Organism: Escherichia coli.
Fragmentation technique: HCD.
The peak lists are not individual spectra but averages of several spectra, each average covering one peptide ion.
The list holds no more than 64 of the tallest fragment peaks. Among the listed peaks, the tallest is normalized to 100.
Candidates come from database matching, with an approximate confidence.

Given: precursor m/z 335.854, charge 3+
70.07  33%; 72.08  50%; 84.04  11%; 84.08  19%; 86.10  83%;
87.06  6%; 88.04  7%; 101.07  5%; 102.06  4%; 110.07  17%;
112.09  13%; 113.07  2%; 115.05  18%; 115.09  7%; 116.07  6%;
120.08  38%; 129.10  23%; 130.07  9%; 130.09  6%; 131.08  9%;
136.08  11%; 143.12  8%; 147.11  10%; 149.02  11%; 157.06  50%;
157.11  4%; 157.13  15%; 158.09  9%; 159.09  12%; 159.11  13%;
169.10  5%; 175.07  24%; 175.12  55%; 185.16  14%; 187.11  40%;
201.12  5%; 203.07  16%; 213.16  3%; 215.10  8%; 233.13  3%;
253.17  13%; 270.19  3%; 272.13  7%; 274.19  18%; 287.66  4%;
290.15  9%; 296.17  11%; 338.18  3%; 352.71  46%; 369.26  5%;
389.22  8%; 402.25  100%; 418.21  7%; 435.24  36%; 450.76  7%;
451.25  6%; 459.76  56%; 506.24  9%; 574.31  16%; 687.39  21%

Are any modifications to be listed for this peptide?
No modifications to list.

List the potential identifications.
* SDVLRPYR	99%

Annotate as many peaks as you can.
imm P 70.07
imm V 72.08
imm L/I 86.10
imm D 88.04
imm R-NH3 112.09
imm Y 136.08
y1-H2O 157.11
y1-NH3 158.09
a2 175.07
y1 175.12
internal VL-CO 185.16
internal DV-CO 187.11
b2 203.07
internal VL 213.16
internal DV 215.10
internal LR 270.19
y4-NH3++ 287.66
y4++ 296.17
y2 338.18
y5++ 352.71
internal VLR 369.26
y6++ 402.25
y3-NH3 418.21
y3 435.24
y7-H2O++ 450.76
y7-NH3++ 451.25
y7++ 459.76
y4-NH3 574.31
y5-NH3 687.39

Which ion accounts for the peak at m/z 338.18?
The ion y2 accounts for m/z 338.18: the last 2 residues (YR), charge 1+.